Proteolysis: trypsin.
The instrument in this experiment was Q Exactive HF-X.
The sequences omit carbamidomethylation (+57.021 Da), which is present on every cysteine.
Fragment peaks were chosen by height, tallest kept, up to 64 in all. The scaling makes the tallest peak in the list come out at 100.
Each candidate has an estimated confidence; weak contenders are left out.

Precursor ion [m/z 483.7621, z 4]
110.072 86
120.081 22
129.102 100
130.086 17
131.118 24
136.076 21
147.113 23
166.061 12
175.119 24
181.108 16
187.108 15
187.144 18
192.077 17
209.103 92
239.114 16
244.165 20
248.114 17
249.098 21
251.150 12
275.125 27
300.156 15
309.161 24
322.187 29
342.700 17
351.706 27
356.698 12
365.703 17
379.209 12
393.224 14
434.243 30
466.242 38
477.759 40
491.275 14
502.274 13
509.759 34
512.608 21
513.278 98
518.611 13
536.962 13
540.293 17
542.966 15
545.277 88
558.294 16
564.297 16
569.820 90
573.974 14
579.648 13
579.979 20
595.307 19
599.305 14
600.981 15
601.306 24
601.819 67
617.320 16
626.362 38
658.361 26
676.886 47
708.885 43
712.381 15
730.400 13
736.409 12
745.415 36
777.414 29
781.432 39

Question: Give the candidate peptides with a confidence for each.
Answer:
1) IQHHTLLASPVRAEM(+15.99)GR (99%)

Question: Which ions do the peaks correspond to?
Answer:
mz,ion
110.072,immonium H
175.119,y1
300.156,b5-H2O++
309.161,b5++
356.698,b6-H2O++
365.703,b6++
379.209,b3
434.243,y8-CH4SO++
466.242,y8++
477.759,y9-CH4SO++
509.759,y9++
513.278,y10-CH4SO++
518.611,y14+++
545.277,y10++
564.297,y15+++
569.820,y11-CH4SO++
599.305,b5-H2O
601.819,y11++
617.320,b5
626.362,y12-CH4SO++
658.361,y12++
676.886,y13-CH4SO++
708.885,y13++
730.400,b6
745.415,y14-CH4SO++
777.414,y14++

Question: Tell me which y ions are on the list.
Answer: y1, y8, y9, y10, y11, y12, y13, y14 and y15.

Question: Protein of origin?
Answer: Alpha-2-macroglobulin (A2M, Q7SIH1, Bos taurus), residues 699 to 715.

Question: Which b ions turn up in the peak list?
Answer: b3, b5 and b6.